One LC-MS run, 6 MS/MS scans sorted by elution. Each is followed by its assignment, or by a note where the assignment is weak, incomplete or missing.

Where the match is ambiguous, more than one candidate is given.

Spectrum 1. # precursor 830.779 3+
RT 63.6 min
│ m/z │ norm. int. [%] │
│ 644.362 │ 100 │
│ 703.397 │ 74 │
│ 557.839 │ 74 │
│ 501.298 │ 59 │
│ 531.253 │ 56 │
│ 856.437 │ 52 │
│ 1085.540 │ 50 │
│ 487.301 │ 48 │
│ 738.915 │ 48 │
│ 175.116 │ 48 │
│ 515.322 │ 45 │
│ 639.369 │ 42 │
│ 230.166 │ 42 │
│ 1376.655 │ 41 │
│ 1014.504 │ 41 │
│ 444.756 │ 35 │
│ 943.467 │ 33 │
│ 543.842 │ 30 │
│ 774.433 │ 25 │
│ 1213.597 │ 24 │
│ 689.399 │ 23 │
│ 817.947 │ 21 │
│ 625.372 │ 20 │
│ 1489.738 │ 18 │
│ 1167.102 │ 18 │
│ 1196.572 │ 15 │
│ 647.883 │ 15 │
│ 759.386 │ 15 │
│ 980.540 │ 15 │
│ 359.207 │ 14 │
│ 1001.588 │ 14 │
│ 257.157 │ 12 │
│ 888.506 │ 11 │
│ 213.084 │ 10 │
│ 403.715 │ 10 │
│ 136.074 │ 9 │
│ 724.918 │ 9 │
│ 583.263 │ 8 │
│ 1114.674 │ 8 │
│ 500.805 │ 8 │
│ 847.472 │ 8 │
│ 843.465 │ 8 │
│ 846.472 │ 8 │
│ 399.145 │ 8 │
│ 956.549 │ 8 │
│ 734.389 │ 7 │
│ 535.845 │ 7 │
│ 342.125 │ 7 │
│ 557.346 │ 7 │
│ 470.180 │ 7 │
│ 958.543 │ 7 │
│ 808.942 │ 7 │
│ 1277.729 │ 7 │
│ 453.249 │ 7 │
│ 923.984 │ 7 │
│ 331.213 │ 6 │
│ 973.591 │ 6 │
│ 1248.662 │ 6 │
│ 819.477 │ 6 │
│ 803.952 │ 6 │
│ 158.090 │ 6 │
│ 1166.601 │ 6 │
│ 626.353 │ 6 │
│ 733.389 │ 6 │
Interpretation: [TMT6plex]-EGDK[TMT6plex]IIYQAASPDEGALVR 99%
Peaks accounted for: imm(Y) at 136.074, y1-NH3 at 158.090, y1 at 175.116, int. PD at 213.084, intact tag at 230.166, y2-NH3 at 257.157, a1 at 331.213, int. PDE at 342.125, b1 at 359.207, int. PDEG at 399.145, b4++ at 444.756, int. PDEGA at 470.180, b5++ at 501.298, y5 at 515.322, b3 at 531.253, b6++ at 557.839, int. PDEGAL at 583.263, y6-H2O at 626.353, b7++ at 639.369, y6 at 644.362, b8++ at 703.397, b9++ at 738.915, y7 at 759.386, b10++ at 774.433, b11-H2O++ at 808.942, b11++ at 817.947, y8 at 856.437, b4 at 888.506, b13++ at 923.984, y9 at 943.467, a5 at 973.591, y16++ at 980.540, b5 at 1001.588, y10 at 1014.504, y11 at 1085.540, b6 at 1114.674, y12-NH3 at 1196.572, y12 at 1213.597, b7 at 1277.729, y13 at 1376.655, y14 at 1489.738

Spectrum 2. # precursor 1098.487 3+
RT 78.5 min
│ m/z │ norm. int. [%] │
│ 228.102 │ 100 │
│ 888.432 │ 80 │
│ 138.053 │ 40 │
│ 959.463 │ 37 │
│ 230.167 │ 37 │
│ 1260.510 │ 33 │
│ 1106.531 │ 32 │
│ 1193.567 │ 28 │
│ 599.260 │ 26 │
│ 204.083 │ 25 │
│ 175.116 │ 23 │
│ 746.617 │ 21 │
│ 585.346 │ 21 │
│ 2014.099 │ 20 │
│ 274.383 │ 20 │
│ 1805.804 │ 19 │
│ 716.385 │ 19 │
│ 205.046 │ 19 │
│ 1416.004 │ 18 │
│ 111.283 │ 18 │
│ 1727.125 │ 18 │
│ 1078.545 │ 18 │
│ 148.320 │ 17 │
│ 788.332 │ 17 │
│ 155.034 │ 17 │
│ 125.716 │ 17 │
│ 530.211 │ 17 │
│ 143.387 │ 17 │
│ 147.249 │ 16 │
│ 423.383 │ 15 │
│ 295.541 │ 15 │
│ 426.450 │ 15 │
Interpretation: [TMT6plex]-GAINMGDAFSPAPAGTQGPPPM[Oxidation]MGMNM[Oxidation]NNR 10% / [TMT6plex]-GAINMGDAFSPAPAGTQGPPPM[Oxidation]MGM[Oxidation]NMNNR 10% / [TMT6plex]-GAINMGDAFSPAPAGTQGPPPMM[Oxidation]GMNM[Oxidation]NNR 10% / [TMT6plex]-GAINMGDAFSPAPAGTQGPPPMM[Oxidation]GM[Oxidation]NMNNR 10%
These differ only in where the modification sits.
Peaks accounted for (first sequence): y1 at 175.116, intact tag at 230.167, b4 at 585.346, b5 at 716.385, y7-CH4SO at 788.332, b7 at 888.432, b8 at 959.463, a9 at 1078.545, b9 at 1106.531, b10 at 1193.567, y11-CH4SO at 1260.510

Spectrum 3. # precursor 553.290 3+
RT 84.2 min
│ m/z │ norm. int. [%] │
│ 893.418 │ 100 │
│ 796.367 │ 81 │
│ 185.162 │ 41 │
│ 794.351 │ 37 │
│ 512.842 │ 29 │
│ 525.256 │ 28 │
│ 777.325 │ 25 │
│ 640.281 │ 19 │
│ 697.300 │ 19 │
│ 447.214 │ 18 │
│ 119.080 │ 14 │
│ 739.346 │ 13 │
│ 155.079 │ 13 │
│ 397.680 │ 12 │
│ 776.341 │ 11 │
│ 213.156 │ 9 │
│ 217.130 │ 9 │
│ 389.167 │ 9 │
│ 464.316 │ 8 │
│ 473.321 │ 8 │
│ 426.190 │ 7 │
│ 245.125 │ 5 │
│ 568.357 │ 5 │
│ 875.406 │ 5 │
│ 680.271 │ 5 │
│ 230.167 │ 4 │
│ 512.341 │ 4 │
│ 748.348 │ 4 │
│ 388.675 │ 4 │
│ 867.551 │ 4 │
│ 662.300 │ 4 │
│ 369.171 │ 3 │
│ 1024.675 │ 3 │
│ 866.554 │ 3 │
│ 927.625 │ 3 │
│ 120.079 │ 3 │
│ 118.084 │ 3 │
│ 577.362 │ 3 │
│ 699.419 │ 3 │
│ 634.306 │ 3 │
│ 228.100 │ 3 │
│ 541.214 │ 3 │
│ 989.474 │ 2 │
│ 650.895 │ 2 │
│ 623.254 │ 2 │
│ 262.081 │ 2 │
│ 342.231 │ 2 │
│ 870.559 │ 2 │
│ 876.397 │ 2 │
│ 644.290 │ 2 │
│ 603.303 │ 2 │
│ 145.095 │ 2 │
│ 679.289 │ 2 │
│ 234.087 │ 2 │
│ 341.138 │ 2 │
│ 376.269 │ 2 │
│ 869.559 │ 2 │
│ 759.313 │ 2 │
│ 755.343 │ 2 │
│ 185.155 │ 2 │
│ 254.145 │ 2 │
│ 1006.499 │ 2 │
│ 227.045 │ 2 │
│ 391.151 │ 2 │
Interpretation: [TMT6plex]-C[Carbamidomethyl]TSDTVFLEK[TMT6plex] 65%
Peaks accounted for: imm(F) at 120.079, y1 at 376.269, b5-H2O at 776.341, b5 at 794.351, b6-H2O at 875.406, b6 at 893.418

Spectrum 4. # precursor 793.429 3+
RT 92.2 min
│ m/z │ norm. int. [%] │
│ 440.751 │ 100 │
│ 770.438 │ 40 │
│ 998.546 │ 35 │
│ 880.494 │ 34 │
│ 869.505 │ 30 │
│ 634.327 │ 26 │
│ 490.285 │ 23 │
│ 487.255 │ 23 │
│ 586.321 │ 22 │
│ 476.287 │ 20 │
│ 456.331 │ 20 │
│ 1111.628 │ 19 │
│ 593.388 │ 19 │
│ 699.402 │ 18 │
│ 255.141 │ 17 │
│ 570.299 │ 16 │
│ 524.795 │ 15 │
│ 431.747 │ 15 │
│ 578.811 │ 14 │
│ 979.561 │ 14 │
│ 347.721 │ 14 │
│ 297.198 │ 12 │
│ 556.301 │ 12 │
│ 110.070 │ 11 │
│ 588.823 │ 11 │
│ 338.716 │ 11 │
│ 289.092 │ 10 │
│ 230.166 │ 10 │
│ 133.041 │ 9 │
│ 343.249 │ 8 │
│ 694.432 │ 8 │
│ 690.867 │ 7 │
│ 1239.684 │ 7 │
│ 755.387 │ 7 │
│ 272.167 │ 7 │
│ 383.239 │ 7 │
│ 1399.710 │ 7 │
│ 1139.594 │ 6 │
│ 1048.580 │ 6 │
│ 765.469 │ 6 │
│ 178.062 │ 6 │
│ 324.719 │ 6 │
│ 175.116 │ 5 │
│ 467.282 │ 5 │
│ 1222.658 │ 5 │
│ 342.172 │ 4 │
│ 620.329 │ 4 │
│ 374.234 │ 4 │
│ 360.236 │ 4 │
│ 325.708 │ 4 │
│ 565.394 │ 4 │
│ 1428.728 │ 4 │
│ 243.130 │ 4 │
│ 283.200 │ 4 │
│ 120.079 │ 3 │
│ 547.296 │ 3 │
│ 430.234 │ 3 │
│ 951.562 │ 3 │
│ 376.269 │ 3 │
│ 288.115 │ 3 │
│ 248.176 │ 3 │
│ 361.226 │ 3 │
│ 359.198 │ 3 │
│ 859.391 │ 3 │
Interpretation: [TMT6plex]-LLHTADVC[Carbamidomethyl]QLEVALVGASPR 99%
Peaks accounted for: imm(H) at 110.070, imm(C(cam)) at 133.041, y1 at 175.116, intact tag at 230.166, int. LE at 243.130, y2-NH3 at 255.141, y2 at 272.167, int. TAD at 288.115, int. C[Carbamidomethyl]Q at 289.092, b3++ at 297.198, b4-H2O++ at 338.716, y3-NH3 at 342.172, b1 at 343.249, b4++ at 347.721, y3 at 359.198, b5-H2O++ at 374.234, b5++ at 383.239, y4 at 430.234, b6-H2O++ at 431.747, b6++ at 440.751, b2 at 456.331, y5 at 487.255, b7++ at 490.285, a3 at 565.394, b8++ at 570.299, y6 at 586.321, b3 at 593.388, b9++ at 634.327, b10++ at 690.867, b4 at 694.432, y7 at 699.402, b11++ at 755.387, b5 at 765.469, y8 at 770.438, y9 at 869.505, b6 at 880.494, a7 at 951.562, b7 at 979.561, y10 at 998.546, y11 at 1111.628, b8 at 1139.594, y12-NH3 at 1222.658, y12 at 1239.684, y13 at 1399.710

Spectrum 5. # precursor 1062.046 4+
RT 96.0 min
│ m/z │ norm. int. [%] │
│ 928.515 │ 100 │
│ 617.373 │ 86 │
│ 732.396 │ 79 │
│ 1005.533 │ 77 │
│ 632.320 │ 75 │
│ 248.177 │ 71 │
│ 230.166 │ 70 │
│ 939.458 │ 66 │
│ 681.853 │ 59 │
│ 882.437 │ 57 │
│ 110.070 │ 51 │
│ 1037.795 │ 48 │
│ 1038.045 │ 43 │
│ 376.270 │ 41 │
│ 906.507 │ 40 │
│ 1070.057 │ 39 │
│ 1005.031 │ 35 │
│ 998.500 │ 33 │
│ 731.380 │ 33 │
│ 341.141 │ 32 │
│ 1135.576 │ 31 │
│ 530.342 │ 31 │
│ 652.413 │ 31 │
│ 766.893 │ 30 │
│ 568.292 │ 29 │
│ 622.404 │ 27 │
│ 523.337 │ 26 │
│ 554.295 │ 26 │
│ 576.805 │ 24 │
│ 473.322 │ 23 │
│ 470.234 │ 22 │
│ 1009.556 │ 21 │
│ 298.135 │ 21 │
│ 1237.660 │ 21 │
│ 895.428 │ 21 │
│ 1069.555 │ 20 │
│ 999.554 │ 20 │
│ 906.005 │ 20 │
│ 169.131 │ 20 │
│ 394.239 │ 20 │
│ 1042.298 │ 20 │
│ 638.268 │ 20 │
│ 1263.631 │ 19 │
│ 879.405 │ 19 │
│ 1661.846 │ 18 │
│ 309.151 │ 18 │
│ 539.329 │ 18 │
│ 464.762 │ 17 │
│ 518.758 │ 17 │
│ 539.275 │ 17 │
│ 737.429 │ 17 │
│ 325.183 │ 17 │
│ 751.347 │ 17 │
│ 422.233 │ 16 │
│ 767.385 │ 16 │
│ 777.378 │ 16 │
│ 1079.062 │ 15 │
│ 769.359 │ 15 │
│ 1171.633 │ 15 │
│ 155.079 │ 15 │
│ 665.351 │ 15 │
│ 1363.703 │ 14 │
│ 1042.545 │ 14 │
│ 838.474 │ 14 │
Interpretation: [TMT6plex]-HSEEGLGPVQVVAEIPDQPEALQPGPGITAAPVDSGPK[TMT6plex] 90%
Peaks accounted for: imm(H) at 110.070, int. GP at 155.079, intact tag at 230.166, int. PEA at 298.135, int. PGPG at 309.151, int. PVQ at 325.183, int. PDQ at 341.141, y1 at 376.270, int. PGPGI at 422.233, y7++ at 464.762, b7++ at 470.234, y2 at 473.322, b8++ at 518.758, y3 at 530.342, int. PEALQ at 539.275, b9++ at 568.292, y4 at 617.373, b10++ at 632.320, int. PDQPEA at 638.268, b11++ at 681.853, b12++ at 731.380, y5 at 732.396, b5-H2O at 751.347, b5 at 769.359, b6 at 882.437, y7 at 928.515, b7 at 939.458, y8 at 999.554, b9 at 1135.576, y10 at 1171.633, b10 at 1263.631, b14 at 1661.846

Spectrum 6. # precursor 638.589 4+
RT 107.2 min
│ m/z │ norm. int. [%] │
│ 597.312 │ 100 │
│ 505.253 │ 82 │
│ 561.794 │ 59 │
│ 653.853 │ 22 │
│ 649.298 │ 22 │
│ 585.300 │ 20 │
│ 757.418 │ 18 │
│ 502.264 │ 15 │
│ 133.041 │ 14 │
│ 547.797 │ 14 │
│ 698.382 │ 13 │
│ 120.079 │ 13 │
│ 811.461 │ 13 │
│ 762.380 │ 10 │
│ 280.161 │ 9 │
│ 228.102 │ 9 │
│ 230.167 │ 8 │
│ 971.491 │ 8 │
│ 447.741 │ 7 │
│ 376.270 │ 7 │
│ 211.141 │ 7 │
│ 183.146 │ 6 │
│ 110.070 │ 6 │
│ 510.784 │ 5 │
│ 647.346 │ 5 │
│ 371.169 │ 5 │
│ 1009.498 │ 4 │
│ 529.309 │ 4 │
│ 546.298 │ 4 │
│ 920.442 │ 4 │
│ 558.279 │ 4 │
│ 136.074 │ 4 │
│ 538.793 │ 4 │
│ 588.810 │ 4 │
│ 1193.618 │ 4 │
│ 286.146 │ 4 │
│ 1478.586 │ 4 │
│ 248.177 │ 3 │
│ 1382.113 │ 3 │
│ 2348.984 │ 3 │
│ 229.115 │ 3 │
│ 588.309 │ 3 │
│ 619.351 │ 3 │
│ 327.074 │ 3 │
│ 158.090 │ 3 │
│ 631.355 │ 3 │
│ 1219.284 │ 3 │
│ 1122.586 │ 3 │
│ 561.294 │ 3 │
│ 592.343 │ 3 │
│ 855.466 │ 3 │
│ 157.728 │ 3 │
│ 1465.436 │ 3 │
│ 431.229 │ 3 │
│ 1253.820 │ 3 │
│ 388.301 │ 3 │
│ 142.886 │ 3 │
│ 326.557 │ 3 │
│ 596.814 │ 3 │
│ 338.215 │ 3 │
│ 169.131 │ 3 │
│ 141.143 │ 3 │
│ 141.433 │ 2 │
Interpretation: [TMT6plex]-DALLDHDLALPLC[Carbamidomethyl]LLM[Oxidation]AQQR 99%
Peaks accounted for: imm(H) at 110.070, imm(C(cam)) at 133.041, y1-NH3 at 158.090, int. LP-CO at 183.146, int. LP at 211.141, int. LD at 229.115, intact tag at 230.167, y2-NH3 at 286.146, int. PLC[Carbamidomethyl] at 371.169, y3 at 431.229, b6++ at 447.741, y4 at 502.264, b7++ at 505.253, b3 at 529.309, b8++ at 561.794, y5-CH4SO at 585.300, b9-H2O++ at 588.309, b9-H2O++ isotope at 588.810, b9++ at 597.312, y5 at 649.298, b10++ at 653.853, y6-CH4SO at 698.382, b5 at 757.418, y6 at 762.380, y7-CH4SO at 811.461, y8-CH4SO at 971.491, b7 at 1009.498, b8 at 1122.586, b9 at 1193.618

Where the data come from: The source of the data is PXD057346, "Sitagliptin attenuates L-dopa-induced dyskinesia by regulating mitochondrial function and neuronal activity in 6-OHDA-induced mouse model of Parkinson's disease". The biological source of the sample is Mus musculus. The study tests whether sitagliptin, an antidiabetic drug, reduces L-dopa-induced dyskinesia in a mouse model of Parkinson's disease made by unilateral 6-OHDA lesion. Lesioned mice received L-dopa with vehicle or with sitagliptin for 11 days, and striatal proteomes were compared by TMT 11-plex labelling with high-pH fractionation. Experimental condition: run type: fraction series; material: striatum; mixed conditions: vehicle + L-dopa and sitagliptin + L-dopa; fraction: fraction 11. Protein cleavage by trypsin. Peptides were fragmented with HCD and the spectra were recorded on Orbitrap Exploris 240.